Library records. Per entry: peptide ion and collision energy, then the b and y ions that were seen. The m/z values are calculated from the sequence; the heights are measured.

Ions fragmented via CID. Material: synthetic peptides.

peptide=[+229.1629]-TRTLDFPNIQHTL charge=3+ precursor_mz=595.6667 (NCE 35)
969.5153=0.09 y8
822.4468=0.02 y7
816.4777=0.03 b5
776.9253=0.32 b11++
708.3959=1.00 b10++
644.3666=0.23 b9++
588.3667=0.06 b3
542.7747=0.17 y9++
530.8030=0.02 b7++
498.2671=0.02 y4
482.2767=0.09 b6++
408.7425=0.78 b5++
370.2085=0.06 y3
233.1496=0.05 y2

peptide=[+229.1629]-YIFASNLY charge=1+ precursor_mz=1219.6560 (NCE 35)
1038.5822=0.92 b7
925.4981=1.00 b6
827.4298=0.02 y7
811.4551=0.49 b5
724.4232=0.74 b4
714.3457=0.02 y6
653.3860=0.74 b3
506.3176=0.81 b2
393.2336=0.43 b1

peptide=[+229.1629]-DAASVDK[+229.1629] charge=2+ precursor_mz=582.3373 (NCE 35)
819.4774=0.23 y6
788.3987=0.80 b6
748.4402=0.19 y5
677.4031=0.24 y4
673.3718=0.07 b5
590.3711=0.05 y3
491.3027=0.15 y2
487.2714=0.29 b3
416.2343=0.17 b2
376.2757=1.00 y1
345.1971=0.34 b1

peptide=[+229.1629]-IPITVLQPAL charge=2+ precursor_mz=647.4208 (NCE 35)
994.6498=1.00 b7
951.5873=0.04 y9
866.5912=0.10 b6
753.5072=0.13 b5
741.4505=0.02 y7
654.4388=0.02 b4
553.3911=0.03 b3
541.3344=0.05 y5
428.2504=0.05 y4
343.2543=0.03 b1
300.1918=0.54 y3

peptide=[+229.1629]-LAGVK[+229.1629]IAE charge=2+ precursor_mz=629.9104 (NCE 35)
927.6392=0.02 b5
916.5665=0.54 y7
845.5294=0.34 y6
788.5079=0.07 y5
689.4395=0.18 y4
570.3813=0.24 b4
556.3838=1.00 b7++
520.8652=0.92 b6++
471.3128=0.14 b3
464.3232=0.79 b5++
423.2683=0.02 y6++
414.2914=0.19 b2
343.2543=0.28 b1

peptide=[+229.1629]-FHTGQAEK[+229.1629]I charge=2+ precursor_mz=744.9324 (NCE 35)
1112.6261=0.92 y8
1000.5049=0.57 b7
975.5672=1.00 y7
874.5195=0.96 y6
871.4623=0.21 b6
817.4981=0.15 y5
800.4252=0.39 b5
689.4395=0.46 y4
679.3851=0.96 b8++
672.3667=0.21 b4
618.4024=0.29 y3
615.3452=0.31 b3
556.8167=0.35 y8++
514.2975=0.58 b2
500.7561=0.02 b7++
489.3598=0.63 y2
488.2873=0.06 y7++
400.7163=0.01 b5++
377.2386=0.57 b1
345.2234=0.04 y4++

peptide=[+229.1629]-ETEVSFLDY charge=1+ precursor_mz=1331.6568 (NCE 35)
1150.5829=1.00 b8
1035.5560=0.36 b7
922.4719=0.25 b6
775.4035=0.19 b5
688.3715=0.21 b4
589.3031=0.20 b3
460.2605=0.03 b2

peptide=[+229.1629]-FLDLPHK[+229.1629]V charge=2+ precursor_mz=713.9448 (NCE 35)
1050.6509=0.07 y7
952.5453=0.05 b6
937.5668=0.09 y6
822.5399=0.49 y5
815.4865=0.02 b5
718.4337=0.09 b4
709.4558=0.05 y4
655.4053=0.23 b7++
612.4031=0.17 y3
605.3496=1.00 b3
490.3227=0.07 b2
476.7763=0.03 b6++
475.3441=0.17 y2
377.2386=0.09 b1

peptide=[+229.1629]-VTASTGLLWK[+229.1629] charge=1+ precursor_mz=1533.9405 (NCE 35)
1205.7091=0.43 y9
1158.6720=0.42 b9
1104.6615=0.15 y8
1033.6244=0.26 y7
972.5927=1.00 b8
946.5923=0.13 y6
859.5087=0.68 b7
845.5446=0.17 y5
788.5232=0.06 y4
746.4246=0.34 b6
689.4031=0.08 b5
675.4391=0.19 y3
588.3555=0.07 b4
562.3550=0.24 y2
501.3234=0.05 b3
430.2863=0.01 b2

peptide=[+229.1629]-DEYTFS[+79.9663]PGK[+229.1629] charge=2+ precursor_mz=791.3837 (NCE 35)
1237.5703=0.02 y8
1206.4917=0.02 b8
1108.5277=0.03 y7
945.4644=0.02 y6
885.4192=0.03 b5
738.3508=0.05 b4
697.3483=1.00 y4
637.3031=0.05 b3
530.3500=0.49 y3
474.2397=0.06 b2
473.2358=0.03 y6++
433.2972=0.02 y2
376.2757=0.09 y1
345.1971=0.03 b1

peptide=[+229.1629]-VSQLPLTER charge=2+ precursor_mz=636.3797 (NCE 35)
1097.6404=0.38 b8
968.5978=0.14 b7
943.5208=1.00 y8
867.5501=0.34 b6
856.4887=0.11 y7
754.4661=0.03 b5
728.4301=0.16 y6
657.4133=0.85 b4
615.3461=0.54 y5
544.3292=0.45 b3
518.2933=0.03 y4
472.2640=0.01 y8++
416.2707=0.14 b2
405.2092=0.05 y3
329.2386=0.36 b1
304.1616=0.03 y2